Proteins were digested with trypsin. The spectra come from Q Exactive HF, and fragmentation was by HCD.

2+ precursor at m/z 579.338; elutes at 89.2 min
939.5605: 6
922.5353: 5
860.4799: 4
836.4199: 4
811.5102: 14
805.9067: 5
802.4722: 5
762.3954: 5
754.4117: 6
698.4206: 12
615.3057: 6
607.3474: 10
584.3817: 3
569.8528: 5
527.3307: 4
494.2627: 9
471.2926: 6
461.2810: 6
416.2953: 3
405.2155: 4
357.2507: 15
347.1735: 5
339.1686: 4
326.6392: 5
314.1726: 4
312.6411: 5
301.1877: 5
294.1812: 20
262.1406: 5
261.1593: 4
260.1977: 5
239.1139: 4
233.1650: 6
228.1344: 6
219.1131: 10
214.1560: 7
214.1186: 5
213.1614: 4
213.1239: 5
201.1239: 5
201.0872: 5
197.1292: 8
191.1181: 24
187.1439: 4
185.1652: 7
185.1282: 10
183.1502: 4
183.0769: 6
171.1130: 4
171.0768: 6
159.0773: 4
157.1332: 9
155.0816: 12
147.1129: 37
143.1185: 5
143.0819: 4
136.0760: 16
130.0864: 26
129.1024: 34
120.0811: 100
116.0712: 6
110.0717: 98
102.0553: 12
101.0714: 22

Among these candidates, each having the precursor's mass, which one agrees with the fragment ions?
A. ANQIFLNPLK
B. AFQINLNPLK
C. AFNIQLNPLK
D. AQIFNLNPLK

B; AFQINLNPLK. Matches (b and y ions) = 5 for A, 10 for B, 7 for C and 6 for D.

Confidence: 99%
Labelled peaks:
immonium Q 101.07
immonium F 120.08
y1-H2O 129.10
y1-NH3 130.09
y1 147.11
a2 191.12
b2 219.11
y2 260.20
b3 347.17
y3 357.25
y4 471.29
y5 584.38
y6 698.42
y7 811.51
y8-NH3 922.54
y8 939.56